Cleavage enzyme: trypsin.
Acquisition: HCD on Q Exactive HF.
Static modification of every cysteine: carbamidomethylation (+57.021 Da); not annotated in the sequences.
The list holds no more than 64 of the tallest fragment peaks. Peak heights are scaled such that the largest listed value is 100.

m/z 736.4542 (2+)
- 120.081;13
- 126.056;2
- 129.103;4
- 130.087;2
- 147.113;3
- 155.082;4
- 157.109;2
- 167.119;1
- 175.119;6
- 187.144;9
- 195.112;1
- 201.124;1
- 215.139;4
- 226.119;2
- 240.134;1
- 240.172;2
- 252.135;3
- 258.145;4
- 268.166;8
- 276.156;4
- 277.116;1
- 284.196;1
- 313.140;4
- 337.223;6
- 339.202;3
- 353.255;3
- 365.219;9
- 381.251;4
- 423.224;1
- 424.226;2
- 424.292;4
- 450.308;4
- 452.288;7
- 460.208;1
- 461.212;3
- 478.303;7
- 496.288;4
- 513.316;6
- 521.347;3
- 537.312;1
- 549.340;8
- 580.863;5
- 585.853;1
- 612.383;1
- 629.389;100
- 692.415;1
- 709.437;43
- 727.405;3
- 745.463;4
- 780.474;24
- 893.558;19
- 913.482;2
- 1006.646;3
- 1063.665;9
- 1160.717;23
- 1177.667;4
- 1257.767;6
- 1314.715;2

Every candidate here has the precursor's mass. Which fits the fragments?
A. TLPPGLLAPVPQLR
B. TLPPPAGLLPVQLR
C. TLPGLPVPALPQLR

(A)
Matches (b and y ions) = 13 for A, 8 for B and 8 for C.

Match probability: 0.99
Marked peaks: y1+ +R (175.119); y4+ +PQL (513.316); y5+ +V (612.383); y6+ +P (709.437); y7+ +A (780.474); y8+ +L (893.558); y9+ +L (1006.646); y10+ +G (1063.665); y11+ +P (1160.717); y11++ (580.863); y12+ +P (1257.767); y12++ (629.389); b2+ +TL (215.139); y1-H2O+ (157.109); y4-NH3+ (496.288); y6-NH3+ (692.415); b8-H2O+ (745.463); a2+ (187.144); a3+ (284.196); PG internal (155.082); PP-CO internal (167.119); PP internal (195.112); PQ internal (226.119); PPG internal (252.135); PGL internal (268.166); PQL internal (339.202); LPPG internal (365.219); PGLL internal (381.251); PGLLA internal (452.288); PPGLL internal (478.303); PPGLLA internal (549.340)